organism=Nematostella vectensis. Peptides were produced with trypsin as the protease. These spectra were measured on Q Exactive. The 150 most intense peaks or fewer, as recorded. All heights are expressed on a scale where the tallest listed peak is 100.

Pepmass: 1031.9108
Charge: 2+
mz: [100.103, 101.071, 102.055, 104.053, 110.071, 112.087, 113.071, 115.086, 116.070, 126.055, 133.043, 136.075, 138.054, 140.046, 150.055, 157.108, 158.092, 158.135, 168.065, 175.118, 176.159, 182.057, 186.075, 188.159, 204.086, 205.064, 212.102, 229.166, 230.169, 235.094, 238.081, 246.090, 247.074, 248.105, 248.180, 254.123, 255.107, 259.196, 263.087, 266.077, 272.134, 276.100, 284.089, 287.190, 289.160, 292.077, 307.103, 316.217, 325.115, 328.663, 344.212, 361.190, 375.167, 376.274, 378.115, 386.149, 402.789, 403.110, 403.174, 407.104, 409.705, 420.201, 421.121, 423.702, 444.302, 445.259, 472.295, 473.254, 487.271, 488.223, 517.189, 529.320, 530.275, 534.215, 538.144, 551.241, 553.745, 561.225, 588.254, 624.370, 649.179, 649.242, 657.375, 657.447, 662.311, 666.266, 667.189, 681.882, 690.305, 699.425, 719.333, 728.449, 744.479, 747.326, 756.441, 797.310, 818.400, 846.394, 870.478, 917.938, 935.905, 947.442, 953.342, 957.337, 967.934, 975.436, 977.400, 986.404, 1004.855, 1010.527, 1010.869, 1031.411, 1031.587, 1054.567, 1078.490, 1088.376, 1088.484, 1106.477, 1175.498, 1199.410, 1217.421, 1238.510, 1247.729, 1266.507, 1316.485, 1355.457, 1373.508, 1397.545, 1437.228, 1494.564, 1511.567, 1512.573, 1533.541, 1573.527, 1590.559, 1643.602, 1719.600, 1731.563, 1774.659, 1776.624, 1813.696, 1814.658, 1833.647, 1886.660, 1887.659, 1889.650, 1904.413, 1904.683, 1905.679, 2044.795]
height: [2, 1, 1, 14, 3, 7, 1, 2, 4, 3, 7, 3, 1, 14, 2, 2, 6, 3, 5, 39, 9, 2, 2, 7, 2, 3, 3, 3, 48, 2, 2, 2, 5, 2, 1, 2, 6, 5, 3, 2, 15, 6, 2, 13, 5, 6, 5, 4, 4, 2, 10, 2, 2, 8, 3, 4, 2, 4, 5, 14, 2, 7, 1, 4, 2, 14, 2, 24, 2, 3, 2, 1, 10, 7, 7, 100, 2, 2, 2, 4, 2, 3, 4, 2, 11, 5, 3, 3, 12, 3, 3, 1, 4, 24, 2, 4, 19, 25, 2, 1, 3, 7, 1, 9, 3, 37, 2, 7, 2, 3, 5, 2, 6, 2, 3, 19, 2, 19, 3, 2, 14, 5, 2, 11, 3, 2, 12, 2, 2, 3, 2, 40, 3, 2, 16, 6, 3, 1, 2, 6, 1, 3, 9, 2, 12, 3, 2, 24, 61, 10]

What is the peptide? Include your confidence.
(tmt)-GGEGC(cam)GVEMC(cam)MDMMNR [0.99]

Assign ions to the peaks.
102.06,E immonium
104.05,M immonium
112.09,R-NH3 immonium
133.04,C(cam) immonium
157.11,y1-H2O+
158.09,y1-NH3+
175.12,y1+
230.17,whole tag
235.09,internal MM-CO
246.09,internal MN
247.07,internal MD
259.20,a1+
263.09,internal MM
272.13,y2-NH3+
287.19,b1+
289.16,y2+
292.08,internal MC(cam)
316.22,a2+
344.21,b2+
378.12,internal MDM
403.11,internal EMC(cam)-H2O
403.17,y3-NH3+
407.10,internal C(cam)MD
420.20,y3+
421.12,internal EMC(cam)
445.26,a3+
473.25,b3+
530.28,b4+
534.22,y4-NH3+
538.14,internal MC(cam)MD
551.24,y4+
649.24,y5-NH3+
662.31,a5+
666.27,y5+
690.31,b5+
719.33,a6+
747.33,b6+
797.31,y6+
818.40,a7+
846.39,b7+
947.44,a8+
957.34,y7+
975.44,b8+
1088.38,y8+
1106.48,b9+
1199.41,y9-H2O+
1217.42,y9+
1238.51,a10+
1266.51,b10+
1316.49,y10+
1373.51,y11+
1397.55,b11+
1494.56,b12-H2O+
1512.57,b12+
1533.54,y12+
1573.53,y13-NH3+
1590.56,y13+
1643.60,b13+
1719.60,y14+
1774.66,b14+
1776.62,y15+

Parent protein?
ShKT domain-containing protein (NEMVEDRAFT_v1g214461, A7SMA6), residues 64 to 79.

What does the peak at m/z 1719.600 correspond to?
m/z 1719.600 is assigned as y14+, that is, the last 14 residues (EGCGVEMCMDMMNR), charge 1+.

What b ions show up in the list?
b1, b2, b3, b4, b5, b6, b7, b8, b9, b10, b11, b12, b13 and b14.